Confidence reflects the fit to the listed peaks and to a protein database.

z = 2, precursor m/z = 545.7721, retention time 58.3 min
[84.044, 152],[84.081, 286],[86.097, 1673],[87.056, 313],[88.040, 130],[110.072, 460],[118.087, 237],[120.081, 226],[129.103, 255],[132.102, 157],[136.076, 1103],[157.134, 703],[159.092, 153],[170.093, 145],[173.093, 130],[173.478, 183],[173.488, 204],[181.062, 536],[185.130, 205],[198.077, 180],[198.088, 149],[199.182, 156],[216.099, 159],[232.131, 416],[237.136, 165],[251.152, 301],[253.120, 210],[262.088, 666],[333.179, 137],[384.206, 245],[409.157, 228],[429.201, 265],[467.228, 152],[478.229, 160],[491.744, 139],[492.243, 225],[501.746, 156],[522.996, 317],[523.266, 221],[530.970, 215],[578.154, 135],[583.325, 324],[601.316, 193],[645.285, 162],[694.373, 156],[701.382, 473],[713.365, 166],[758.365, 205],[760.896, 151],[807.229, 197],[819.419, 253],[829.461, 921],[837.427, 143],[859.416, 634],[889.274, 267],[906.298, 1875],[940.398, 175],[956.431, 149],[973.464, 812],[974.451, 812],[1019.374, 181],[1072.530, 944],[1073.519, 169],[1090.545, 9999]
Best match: NM(+15.99)FVHLTNV
Assignment confidence: 99%
Competing matches: none
Modified residues: oxidation on M2 | Formula: C48H75N13O14S | Organism: Homo sapiens | Precursor neutral mass: 1089.530 Da | Stretches of unproven order: N1-M2
Annotation: 118.09 is y(1), 232.13 is y(2), 333.18 is y(3), 583.33 is y(5), 829.46 is y(7), 262.09 is b(2), 409.16 is b(3), 645.29 is b(5), 758.37 is b(6), 859.42 is b(7), 973.46 is b(8), 198.09 is b(2)-CH4SO, 694.37 is b(6)-CH4SO, 956.43 is b(8)-NH3, 478.23 is b(8)-H2O++, 87.06 is a(1), 1090.55 is p, 384.21 is internal-FVH, 86.10 is L/I immonium, 110.07 is H immonium, 120.08 is F immonium

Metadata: Sample: Homo sapiens. Conditions of this sample: run type: fraction series; strain: SK-N-MC expressing HLA-A*02:01; material: cells; health: Ewing sarcoma; treatment: untreated; extract: HLA class I peptides (bb7.2 immunoprecipitation); fraction: 5. Sample preparation did not include digestion with a protease. Which instrument? Orbitrap Fusion.